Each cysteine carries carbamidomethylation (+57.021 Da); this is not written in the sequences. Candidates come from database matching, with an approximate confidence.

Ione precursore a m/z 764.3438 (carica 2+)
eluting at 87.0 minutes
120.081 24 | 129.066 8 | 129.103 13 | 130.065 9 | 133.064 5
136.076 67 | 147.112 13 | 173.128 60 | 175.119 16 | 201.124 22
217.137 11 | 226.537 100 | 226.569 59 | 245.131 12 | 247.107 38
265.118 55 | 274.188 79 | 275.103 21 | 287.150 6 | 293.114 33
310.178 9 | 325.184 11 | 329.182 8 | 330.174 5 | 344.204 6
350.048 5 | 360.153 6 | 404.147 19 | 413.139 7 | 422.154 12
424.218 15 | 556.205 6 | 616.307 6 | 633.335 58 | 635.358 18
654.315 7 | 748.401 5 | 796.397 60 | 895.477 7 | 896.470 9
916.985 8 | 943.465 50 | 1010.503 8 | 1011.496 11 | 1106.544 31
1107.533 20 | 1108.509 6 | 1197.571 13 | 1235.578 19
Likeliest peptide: EYEYFYPFDVR, 0.99
PTMs: none
Molecular formula: C75H94N14O21
Calculated mass: 1526.6718 Da
Matched intensity: 51%
Bonds covered: 7 of 10
Neutral mass: 1526.673 Da
Fragment ions: y2+ (274.188), Y immonium (136.076), y6+ (796.397), y5+ (633.335), a2+ (265.118), y7+ (943.465), b2+ (293.114), y8+ (1106.544), F immonium (120.081), b2-H2O+ (275.103), y9+ (1235.578), b3-H2O+ (404.147), y1+ (175.119), b3+ (422.154), PFD internal (360.153), y5-NH3+ (616.307)

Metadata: The sample material stems from Fomitopsis pinicola. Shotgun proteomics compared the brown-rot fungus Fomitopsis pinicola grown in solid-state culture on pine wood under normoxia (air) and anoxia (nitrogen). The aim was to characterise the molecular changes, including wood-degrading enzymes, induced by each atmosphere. Protease used: trypsin. MS used: Orbitrap Exploris 480.